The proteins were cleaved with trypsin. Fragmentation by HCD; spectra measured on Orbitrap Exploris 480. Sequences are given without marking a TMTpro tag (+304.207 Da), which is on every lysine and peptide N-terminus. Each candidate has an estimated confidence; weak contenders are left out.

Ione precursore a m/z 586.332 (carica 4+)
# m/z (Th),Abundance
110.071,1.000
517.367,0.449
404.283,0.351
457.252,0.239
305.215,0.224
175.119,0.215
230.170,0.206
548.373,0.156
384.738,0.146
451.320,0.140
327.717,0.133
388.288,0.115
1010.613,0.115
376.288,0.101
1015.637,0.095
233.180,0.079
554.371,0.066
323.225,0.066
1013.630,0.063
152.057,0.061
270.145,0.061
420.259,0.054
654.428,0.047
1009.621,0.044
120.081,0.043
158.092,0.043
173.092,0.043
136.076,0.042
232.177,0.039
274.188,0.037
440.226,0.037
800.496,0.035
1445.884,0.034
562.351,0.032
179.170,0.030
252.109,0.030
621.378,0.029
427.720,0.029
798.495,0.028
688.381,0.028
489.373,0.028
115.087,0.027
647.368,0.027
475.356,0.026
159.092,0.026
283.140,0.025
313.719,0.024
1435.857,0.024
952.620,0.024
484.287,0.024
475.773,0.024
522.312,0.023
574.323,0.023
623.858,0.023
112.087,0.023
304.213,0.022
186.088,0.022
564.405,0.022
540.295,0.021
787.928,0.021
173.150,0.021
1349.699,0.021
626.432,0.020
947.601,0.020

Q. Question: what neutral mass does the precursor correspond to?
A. 2341.299 Da [(m/z − 1.00728) × 4].

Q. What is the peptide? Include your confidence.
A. VLHNAQEVEKEPGQR (firm)

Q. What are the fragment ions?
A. 110.071 is immonium H | 112.087 is immonium R-NH3 | 158.092 is y1-NH3 | 175.119 is y1 | 186.088 is int. NA | 252.109 is int. HN | 283.140 is int. PGQ | 305.215 is cleaved tag | 327.717 is b3++ | 376.288 is a1 | 384.738 is b4++ | 404.283 is b1 | 420.259 is b5++ | 440.226 is y4-NH3 | 457.252 is y4 | 475.773 is b6-NH3++ | 484.287 is b6++ | 489.373 is a2 | 517.367 is b2 | 540.295 is b7-NH3++ | 562.351 is int. EK | 574.323 is y7++ | 623.858 is y8++ | 626.432 is a3 | 654.428 is b3 | 688.381 is y9++ | 787.928 is y11++

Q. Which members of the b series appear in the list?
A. b1, b2, b3, b4, b5 and b6.